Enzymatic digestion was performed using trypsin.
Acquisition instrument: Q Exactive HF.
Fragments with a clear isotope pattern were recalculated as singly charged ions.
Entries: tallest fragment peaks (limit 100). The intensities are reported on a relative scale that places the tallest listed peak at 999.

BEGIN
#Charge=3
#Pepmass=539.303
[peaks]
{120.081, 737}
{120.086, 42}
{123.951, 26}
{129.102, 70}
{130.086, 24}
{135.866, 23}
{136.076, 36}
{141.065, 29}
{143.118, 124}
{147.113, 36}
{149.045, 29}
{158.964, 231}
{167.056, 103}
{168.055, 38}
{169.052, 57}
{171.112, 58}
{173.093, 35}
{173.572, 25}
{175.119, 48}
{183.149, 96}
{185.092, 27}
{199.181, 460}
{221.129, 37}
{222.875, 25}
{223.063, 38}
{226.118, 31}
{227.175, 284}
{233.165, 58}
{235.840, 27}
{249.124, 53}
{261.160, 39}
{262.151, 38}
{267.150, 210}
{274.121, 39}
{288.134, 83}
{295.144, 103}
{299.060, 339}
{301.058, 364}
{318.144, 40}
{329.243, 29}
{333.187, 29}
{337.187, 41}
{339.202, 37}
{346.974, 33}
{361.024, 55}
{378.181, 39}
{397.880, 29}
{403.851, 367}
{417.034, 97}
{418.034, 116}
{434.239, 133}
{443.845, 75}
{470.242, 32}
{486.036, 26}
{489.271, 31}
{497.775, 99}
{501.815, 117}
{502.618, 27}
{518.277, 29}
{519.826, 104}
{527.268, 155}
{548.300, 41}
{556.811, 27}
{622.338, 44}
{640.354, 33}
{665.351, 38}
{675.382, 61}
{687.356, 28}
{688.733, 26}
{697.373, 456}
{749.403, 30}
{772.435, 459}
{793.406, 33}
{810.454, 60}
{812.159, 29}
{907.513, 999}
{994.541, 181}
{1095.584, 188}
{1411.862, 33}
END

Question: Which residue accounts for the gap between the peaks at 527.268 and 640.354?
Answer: The step is 113.086; leucine or isoleucine (L/I) has residue mass 113.084 and matches it.

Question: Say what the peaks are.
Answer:
175.12 → y1
262.15 → y2
333.19 → y3
470.24 → y4
527.27 → y5
640.35 → y6
697.37 → y7
810.45 → y8
907.51 → y9
994.54 → y10
497.78 → y10++
1095.58 → y11
548.30 → y11++
227.18 → b2
622.34 → y6-H2O
199.18 → a2
143.12 → internal IG-CO
171.11 → internal IG
185.09 → internal SP
221.13 → internal FT-CO
233.17 → internal LF-CO
249.12 → internal FT
261.16 → internal LF
267.15 → internal FF-CO
295.14 → internal FF
120.08 → immonium F

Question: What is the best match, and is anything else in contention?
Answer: {"ILFFTSPIGLGHASR": 0.99}

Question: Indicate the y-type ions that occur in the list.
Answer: y1, y2, y3, y4, y5, y6, y7, y8, y9, y10 and y11.

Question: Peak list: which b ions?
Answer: b2.

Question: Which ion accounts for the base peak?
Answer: m/z: 907.513 | Ion: y9 | Description: the last 9 residues (PIGLGHASR), charge 1+

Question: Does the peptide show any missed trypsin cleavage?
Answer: None were missed.